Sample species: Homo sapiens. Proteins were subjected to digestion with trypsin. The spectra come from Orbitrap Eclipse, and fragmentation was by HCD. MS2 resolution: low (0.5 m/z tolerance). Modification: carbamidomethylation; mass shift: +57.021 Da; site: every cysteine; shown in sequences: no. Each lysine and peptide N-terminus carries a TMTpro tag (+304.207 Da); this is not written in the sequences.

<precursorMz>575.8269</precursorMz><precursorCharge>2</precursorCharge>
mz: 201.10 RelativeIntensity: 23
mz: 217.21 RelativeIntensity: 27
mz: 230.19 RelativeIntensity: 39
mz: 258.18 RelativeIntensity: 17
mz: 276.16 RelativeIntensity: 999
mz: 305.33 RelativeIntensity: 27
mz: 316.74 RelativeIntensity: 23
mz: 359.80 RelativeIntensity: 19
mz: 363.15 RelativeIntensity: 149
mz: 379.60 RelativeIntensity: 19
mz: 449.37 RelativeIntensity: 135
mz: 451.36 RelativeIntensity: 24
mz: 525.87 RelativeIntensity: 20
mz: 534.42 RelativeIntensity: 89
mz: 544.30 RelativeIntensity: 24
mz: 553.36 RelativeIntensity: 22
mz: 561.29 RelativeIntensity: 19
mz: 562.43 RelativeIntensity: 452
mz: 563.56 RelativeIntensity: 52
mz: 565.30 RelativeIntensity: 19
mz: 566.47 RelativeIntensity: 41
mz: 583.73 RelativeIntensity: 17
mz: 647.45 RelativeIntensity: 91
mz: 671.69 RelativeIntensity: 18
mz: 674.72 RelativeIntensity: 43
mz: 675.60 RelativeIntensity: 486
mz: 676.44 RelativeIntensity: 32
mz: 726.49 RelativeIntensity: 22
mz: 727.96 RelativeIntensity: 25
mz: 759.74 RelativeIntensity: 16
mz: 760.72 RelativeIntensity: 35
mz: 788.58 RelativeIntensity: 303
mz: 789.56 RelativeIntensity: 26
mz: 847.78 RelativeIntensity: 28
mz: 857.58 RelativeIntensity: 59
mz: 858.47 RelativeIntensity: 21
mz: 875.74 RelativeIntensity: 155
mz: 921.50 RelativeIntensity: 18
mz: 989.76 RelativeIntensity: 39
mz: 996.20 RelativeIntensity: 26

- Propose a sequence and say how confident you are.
  GSIIISPC (prob. 99%)

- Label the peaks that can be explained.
  258.18 -> y2-H2O; 276.16 -> y2; 363.15 -> y3; 449.37 -> b2; 534.42 -> a3; 544.30 -> b3-H2O; 562.43 -> b3; 563.56 -> b3 isotope; 647.45 -> a4; 675.60 -> b4; 676.44 -> b4 isotope; 788.58 -> b5; 857.58 -> b6-H2O; 858.47 -> b6-H2O isotope; 875.74 -> b6

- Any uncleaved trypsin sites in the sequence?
  No, none.

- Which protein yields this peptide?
  DnaJ homolog subfamily A member 3, mitochondrial (DNAJA3, Q96EY1), residues 282 to 289.